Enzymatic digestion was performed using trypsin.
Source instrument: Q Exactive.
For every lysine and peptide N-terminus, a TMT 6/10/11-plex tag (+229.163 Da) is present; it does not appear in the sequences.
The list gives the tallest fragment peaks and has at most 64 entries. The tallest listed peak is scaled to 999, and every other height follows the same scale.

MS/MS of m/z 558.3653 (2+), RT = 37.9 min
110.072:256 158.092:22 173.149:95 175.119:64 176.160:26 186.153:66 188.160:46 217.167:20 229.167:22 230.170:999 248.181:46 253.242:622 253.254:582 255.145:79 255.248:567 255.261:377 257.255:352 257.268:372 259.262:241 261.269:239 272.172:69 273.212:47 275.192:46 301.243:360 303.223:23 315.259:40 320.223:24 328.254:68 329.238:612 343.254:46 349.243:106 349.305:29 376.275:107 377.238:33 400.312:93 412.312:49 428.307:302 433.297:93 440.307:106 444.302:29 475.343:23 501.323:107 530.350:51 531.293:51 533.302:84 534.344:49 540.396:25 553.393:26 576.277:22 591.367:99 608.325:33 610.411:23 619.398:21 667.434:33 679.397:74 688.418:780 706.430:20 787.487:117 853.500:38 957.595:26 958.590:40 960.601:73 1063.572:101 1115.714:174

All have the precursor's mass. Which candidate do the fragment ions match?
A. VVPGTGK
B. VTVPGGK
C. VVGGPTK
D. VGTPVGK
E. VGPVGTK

A = VVPGTGK. Ion matches (b and y): 8 for A, 4 for B, 5 for C, 4 for D and 4 for E.

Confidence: 99%
Ions assigned: y1 (376.275), y2 (433.297), y3 (534.344), y4 (591.367), y5 (688.418), y6 (787.487), b1 (329.238), b2 (428.307), a1 (301.243), a2 (400.312), prec (1115.714), cleaved tag (230.170)